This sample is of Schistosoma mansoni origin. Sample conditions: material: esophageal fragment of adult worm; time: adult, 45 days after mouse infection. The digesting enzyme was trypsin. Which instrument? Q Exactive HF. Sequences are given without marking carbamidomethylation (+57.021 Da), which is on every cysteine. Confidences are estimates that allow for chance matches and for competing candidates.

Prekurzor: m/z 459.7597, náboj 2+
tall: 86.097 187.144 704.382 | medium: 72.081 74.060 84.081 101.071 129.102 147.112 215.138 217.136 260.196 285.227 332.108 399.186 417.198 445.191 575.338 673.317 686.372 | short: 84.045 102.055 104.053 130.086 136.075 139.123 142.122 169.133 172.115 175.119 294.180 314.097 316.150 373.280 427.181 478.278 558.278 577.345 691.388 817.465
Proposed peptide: TLESDIIK, secure, 99%
Elemental formula: C40H71N9O15 | Error: -2.3 ppm | Intensity explained: 75% | Residues the ladder does not order: S4-D5
Peak assignments: y1 (147.112), y2 (260.196), y3 (373.280), y5 (575.338), y6 (704.382), y7 (817.465), b2 (215.138), y1-H2O (129.102), y1-NH3 (130.086), y6-H2O (686.372), a1 (74.060), a2 (187.144), internal ESD-H2O (314.097), internal SDI (316.150), internal ESD (332.108), internal LESD (445.191), E-H2O immonium (84.045), K-NH3 immonium (84.081), L/I immonium (86.097), E immonium (102.055)